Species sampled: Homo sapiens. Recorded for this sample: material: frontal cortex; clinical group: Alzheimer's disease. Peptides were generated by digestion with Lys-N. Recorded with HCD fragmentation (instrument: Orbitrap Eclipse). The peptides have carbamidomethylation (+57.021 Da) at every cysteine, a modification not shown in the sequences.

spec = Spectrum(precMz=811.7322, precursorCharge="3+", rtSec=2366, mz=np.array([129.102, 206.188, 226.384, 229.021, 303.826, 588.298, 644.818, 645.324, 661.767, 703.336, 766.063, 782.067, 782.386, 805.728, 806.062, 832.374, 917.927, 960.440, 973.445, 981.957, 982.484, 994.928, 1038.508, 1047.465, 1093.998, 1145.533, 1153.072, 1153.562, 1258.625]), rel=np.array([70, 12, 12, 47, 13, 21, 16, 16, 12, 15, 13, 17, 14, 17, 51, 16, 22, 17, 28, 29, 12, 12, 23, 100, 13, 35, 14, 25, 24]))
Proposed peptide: KTQIQSQESDLKSQEDDLNRA
Confidence in the match: 0.90
Not ruled out: none found
Mods: none | Calculated monoisotopic mass: 2432.1779 Da | Precursor mass error: -1.3 ppm | Matched intensity: 62% | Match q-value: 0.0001 | Protein: Epidermal growth factor receptor substrate 15-like 1 (EPS15L1, Q9UBC2) | Protein's organism: Homo sapiens | Observed mass: 2432.175 Da
Marked peaks: [(588.298, "y10++"), (644.818, "y11++"), (645.324, "y11++ 13C"), (703.336, "y6"), (805.728, "prec-H2O+++"), (806.062, "prec-NH3+++"), (832.374, "y7"), (917.927, "y16++"), (960.440, "y8"), (973.445, "y17-NH3++"), (981.957, "y17++"), (1038.508, "y18++"), (1047.465, "y9"), (1093.998, "y19-NH3++"), (1145.533, "b10"), (1258.625, "b11")]